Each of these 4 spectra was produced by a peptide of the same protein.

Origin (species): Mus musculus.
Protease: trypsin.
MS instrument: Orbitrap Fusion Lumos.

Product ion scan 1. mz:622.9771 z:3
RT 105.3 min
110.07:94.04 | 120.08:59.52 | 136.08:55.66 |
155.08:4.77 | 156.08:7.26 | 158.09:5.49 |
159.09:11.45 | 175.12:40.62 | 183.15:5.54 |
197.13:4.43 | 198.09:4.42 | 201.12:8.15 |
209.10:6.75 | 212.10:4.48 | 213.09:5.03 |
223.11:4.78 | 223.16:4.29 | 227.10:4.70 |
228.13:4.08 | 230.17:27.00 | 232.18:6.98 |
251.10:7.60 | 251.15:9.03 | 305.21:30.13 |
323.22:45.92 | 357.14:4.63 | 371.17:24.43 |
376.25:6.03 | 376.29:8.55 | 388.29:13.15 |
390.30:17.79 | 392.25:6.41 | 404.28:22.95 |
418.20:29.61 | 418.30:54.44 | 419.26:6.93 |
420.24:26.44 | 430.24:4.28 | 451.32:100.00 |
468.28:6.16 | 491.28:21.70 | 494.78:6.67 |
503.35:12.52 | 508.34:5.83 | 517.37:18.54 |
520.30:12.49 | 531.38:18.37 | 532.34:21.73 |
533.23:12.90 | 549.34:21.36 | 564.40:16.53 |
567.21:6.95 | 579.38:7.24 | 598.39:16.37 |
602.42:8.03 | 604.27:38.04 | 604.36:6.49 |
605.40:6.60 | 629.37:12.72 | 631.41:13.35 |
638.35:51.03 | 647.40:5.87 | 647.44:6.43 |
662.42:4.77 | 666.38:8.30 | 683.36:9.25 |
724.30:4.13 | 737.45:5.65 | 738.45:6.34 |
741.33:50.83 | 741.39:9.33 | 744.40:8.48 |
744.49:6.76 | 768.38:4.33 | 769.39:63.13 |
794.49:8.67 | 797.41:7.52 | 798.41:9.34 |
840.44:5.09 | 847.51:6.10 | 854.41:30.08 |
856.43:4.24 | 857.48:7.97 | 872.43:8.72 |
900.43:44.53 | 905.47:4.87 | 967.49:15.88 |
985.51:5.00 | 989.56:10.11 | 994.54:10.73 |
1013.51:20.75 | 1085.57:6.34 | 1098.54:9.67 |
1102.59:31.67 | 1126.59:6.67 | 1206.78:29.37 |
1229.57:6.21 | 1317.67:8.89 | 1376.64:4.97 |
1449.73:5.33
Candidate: (+304.21)-N(+0.98)AFMMLIHADQDR (confidence 98%)
Peaks accounted for: 110.07: imm. H, 769.39: b4, 120.08: imm. F, 638.35: b3, 741.33: y6, 900.43: b5, 175.12: y1, 604.27: y5, 305.21: whole tag, 854.41: y7, 418.20: y3, 420.24: b1, 371.17: y6²⁺, 491.28: b2, 1013.51: b6, 967.49: y8, 533.23: y4, 1098.54: y9, 741.39: a4, 251.15: int(IH), 1317.67: b9-NH3, 872.43: a5, 209.10: int(HA), 1126.59: b7, 392.25: a1, 1229.57: y10, 158.09: y1-NH3, 1449.73: b10, 985.51: a6, 1376.64: y11, 223.16: int(IH-CO), 724.30: y6-NH3

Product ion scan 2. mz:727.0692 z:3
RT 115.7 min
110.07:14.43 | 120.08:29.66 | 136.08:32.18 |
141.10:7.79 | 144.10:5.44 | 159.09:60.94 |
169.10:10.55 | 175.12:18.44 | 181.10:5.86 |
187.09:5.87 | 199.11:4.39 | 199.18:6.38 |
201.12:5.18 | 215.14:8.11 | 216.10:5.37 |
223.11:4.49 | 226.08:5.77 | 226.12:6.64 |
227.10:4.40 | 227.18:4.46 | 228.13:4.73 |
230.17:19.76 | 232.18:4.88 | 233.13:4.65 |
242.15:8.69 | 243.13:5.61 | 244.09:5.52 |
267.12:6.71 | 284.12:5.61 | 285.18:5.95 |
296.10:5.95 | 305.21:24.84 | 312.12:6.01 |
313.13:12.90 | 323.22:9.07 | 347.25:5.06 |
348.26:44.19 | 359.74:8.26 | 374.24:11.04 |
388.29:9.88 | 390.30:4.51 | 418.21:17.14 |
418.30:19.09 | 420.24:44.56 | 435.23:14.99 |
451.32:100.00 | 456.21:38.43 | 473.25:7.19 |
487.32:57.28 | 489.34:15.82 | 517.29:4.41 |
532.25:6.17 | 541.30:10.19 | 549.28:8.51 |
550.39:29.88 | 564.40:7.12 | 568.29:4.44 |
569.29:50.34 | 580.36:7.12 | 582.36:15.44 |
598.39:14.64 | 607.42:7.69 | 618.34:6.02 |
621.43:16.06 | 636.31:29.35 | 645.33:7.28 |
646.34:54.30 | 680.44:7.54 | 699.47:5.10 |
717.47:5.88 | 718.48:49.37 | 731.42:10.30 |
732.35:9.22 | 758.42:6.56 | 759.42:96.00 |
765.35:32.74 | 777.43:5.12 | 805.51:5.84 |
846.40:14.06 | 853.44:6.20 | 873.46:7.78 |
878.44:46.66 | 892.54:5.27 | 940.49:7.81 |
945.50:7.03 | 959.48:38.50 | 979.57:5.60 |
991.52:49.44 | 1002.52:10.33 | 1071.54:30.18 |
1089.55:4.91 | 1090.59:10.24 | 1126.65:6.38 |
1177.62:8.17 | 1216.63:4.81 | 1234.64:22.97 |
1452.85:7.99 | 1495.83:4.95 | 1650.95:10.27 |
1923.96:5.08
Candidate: (+304.21)-C(+47.98)IYNLLQSSSPAVK(+304.21) (confidence 90%)
Peaks accounted for: 451.32: y1, 569.29: b2, 718.48: y4, 959.48: b5, 456.21: b1, 136.08: imm. Y, 550.39: y2, 305.21: whole tag, 621.43: y3, 846.40: b4, 541.30: a2, 732.35: b3, 359.74: y4²⁺, 805.51: y5, 979.57: y7, 892.54: y6

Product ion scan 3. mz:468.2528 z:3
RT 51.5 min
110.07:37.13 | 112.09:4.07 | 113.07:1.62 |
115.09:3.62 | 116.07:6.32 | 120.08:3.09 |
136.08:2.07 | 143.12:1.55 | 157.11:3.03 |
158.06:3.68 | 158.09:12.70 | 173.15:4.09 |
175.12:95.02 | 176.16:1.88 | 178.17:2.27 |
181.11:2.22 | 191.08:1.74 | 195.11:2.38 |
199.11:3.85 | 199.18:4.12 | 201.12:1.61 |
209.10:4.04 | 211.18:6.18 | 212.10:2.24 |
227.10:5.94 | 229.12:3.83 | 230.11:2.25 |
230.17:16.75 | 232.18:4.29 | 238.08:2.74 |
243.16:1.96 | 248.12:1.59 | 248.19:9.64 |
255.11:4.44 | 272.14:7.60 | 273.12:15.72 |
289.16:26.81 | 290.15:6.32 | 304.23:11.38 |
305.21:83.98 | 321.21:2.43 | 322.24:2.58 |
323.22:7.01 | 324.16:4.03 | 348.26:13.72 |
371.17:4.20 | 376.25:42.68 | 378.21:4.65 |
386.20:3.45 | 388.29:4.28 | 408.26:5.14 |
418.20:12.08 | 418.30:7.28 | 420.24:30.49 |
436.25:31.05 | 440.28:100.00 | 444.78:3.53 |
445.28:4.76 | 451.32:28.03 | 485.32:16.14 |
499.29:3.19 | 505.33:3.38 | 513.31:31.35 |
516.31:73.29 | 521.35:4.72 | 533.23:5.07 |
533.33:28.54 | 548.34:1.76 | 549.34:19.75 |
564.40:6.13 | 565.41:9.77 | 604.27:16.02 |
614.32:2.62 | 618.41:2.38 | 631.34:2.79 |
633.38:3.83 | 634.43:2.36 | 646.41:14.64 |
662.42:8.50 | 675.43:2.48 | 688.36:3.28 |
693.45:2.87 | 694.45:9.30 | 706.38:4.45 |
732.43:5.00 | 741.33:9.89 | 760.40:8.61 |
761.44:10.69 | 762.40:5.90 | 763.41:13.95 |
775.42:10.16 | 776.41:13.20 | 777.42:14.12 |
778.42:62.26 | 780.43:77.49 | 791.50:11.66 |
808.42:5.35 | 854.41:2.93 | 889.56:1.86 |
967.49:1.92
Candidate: (+304.21)-MLIHADQDR (confidence 99%)
Peaks accounted for: 175.12: y1, 305.21: whole tag, 110.07: imm. H, 436.25: b1, 549.34: b2, 604.27: y5, 273.12: y2-NH3, 158.09: y1-NH3, 418.20: y3, 741.33: y6, 662.42: b3, 272.14: y2-H2O, 290.15: y2, 408.26: a1, 533.23: y4, 521.35: a2, 371.17: y6²⁺, 112.09: imm. R-NH3, 157.11: y1-H2O, 854.41: y7, 634.43: a3, 967.49: y8

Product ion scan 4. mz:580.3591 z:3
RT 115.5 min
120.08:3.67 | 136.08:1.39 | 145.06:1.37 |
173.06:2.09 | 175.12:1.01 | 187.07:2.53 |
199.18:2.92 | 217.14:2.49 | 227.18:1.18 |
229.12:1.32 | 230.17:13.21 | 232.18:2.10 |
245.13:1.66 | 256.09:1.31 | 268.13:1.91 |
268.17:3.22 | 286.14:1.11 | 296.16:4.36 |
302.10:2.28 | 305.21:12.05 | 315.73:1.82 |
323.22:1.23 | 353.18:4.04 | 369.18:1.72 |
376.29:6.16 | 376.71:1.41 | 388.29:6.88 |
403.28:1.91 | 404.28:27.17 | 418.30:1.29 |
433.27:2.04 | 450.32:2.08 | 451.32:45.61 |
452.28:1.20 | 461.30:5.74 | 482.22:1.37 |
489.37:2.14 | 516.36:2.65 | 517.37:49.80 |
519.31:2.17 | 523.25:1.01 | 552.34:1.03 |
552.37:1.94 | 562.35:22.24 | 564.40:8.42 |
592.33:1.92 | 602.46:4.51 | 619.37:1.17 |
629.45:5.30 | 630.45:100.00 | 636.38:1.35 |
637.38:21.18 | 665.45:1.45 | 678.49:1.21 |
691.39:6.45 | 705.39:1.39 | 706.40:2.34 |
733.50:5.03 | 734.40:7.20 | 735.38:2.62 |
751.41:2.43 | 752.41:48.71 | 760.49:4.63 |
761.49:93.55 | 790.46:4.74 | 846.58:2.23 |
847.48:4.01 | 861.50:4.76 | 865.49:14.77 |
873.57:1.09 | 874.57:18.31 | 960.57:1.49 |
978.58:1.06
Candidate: (+304.21)-VIIMILN(+0.98)GEK(+304.21) (confidence 99%)
Peaks accounted for: 630.45: b3, 761.49: b4, 517.37: b2, 752.41: y4, 451.32: y1, 404.28: b1, 562.35: y2-H2O, 637.38: y3, 874.57: b5, 865.49: y5, 305.21: whole tag, 734.40: y4-H2O, 376.29: a1, 733.50: a4, 602.46: a3, 847.48: y5-H2O, 199.18: int(II-CO), 735.38: y4-NH3, 187.07: int(GE), 217.14: int(IM-CO), 302.10: int(N(+0.98)GE), 846.58: a5, 489.37: a2, 173.06: int(N(+0.98)G), 245.13: int(IM), 960.57: y6-H2O, 376.71: y4²⁺, 145.06: int(N(+0.98)G-CO), 229.12: int(LN(+0.98)), 227.18: int(II), 619.37: y3-H2O, 286.14: int(LN(+0.98)G), 978.58: y6

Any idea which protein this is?
Coatomer subunit beta (Copb1, Q9JIF7).

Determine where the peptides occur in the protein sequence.
VIIMILNGEK (45-54), NAFMMLIHADQDR (192-204), MLIHADQDR (196-204), CIYNLLQSSSPAVK (248-261).

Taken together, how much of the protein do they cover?
Sequence coverage is 4% (37 of 953 residues).